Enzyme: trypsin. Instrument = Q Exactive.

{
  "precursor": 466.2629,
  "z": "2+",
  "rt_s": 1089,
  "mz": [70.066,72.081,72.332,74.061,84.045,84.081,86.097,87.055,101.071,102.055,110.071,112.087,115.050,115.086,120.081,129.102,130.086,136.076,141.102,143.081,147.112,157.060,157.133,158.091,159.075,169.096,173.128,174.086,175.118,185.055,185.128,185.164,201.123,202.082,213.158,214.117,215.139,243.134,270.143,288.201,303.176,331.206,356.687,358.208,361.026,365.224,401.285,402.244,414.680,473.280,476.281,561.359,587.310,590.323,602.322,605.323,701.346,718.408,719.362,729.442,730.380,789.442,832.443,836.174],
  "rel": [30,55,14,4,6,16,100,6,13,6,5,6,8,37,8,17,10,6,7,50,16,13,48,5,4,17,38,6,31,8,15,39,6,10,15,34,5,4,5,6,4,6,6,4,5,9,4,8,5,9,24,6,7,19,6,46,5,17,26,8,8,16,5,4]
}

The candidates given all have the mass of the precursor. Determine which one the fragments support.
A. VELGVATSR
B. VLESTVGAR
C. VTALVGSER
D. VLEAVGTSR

Choice B (VLESTVGAR).

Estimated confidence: 95%
Identified fragments: 72.081 -> imm(V), 74.061 -> imm(T), 84.045 -> imm(E-H2O), 86.097 -> imm(L/I), 102.055 -> imm(E), 112.087 -> imm(R-NH3), 158.091 -> y1-NH3, 175.118 -> y1, 185.164 -> a2, 213.158 -> b2, 303.176 -> y3, 402.244 -> y4, 590.323 -> y6, 719.362 -> y7, 832.443 -> y8
Likely co-fragmented peptide: AAAIETTVR, charge 2, m/z 466.26; its peaks: 143.081 -> b2, 214.117 -> b3, 476.281 -> y4, 605.323 -> y5, 718.408 -> y6, 789.442 -> y7